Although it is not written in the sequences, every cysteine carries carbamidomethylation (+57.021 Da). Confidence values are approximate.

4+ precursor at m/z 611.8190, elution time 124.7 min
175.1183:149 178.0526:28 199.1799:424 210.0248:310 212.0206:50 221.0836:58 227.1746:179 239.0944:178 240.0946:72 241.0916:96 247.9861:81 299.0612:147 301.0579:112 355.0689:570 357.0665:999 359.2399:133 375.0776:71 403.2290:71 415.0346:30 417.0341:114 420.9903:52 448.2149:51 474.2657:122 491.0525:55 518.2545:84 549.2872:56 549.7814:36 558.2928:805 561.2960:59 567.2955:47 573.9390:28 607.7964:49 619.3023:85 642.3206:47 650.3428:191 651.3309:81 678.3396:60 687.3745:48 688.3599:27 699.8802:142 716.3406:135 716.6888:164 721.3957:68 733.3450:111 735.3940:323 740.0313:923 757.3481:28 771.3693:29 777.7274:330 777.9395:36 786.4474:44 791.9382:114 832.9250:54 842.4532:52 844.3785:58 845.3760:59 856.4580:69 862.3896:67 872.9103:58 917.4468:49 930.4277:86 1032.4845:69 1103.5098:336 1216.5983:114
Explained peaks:
175.12,y1 +R
403.23,y3 +LD
518.25,y4 +D
619.30,y5 +T
733.35,y6 +N
862.39,y7 +E
650.34,b11++
699.88,b12++ +V
735.39,b13++ +A
791.94,b14++ +L
856.46,b15++ +E
844.38,y7-H2O
678.34,y12-H2O++
845.38,y7-H2O isotope
Call: QAYREGRPIIDVALENTDLDR [90%]
Elemental formula: C104H170N32O36 | Error: +0.5 ppm | Share of listed intensity explained: 17% | Bonds covered: 9 of 20 | Source protein: Fumarate hydratase class II 2 (fumC2, Q51404) | Species: Pseudomonas aeruginosa | Neutral mass: 2443.247 Da | Residues whose order the peaks leave open: Q1-D11, L19-D20

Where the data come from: Species sampled: Pseudomonas aeruginosa PAO1. Cells lysed by sonication; protein precipitated with ammonium acetate in methanol, reduced, alkylated and digested with trypsin; nanoLC-MS/MS on an EASY-nLC 1000 with a Q Exactive Plus, label-free shotgun proteomics. Recorded for this sample: strain: PAO1; material: cell lysate; medium: iron-starvation medium. Cleaved with trypsin.